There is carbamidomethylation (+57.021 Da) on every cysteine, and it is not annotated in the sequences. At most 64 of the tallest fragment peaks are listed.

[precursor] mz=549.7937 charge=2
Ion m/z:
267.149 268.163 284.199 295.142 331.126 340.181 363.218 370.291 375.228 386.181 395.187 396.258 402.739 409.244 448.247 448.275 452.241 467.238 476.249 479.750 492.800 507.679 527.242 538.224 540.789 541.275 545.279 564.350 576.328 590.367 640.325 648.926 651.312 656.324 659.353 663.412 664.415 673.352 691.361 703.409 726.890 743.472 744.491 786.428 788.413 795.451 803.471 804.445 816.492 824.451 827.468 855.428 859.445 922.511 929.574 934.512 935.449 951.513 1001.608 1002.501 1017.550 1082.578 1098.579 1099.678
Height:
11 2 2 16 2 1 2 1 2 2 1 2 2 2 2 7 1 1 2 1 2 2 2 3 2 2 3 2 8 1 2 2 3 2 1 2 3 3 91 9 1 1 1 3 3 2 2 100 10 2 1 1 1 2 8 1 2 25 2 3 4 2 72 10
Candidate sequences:
1) FFIDQSK[+86.0368]K - fairly high
2) FFIDQSKK[+86.0368] - very low
The doubt is over which residue is modified.
Modifications: hydroxyisobutyrylation on K7
Cleavages seen: 4 of 7
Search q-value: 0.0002
Neutral mass: 1097.573 Da
What each peak is (top candidate):
mz,ion
448.28,y3
691.36,y5
804.45,y6
951.51,y7
295.14,b2
651.31,b5
673.35,y5-H2O
786.43,y6-H2O
935.45,b7-NH3
267.15,a2
540.79,parent-H2O(2+)
1098.58,parent
331.13,int(DQS)

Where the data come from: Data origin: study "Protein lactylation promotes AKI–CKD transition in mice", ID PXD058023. Sample: Mus musculus. Sample details: material: kidney. Protease: trypsin. Instrument for these spectra: timsTOF Pro. Charge deconvolution was applied to those fragments whose charge was readable.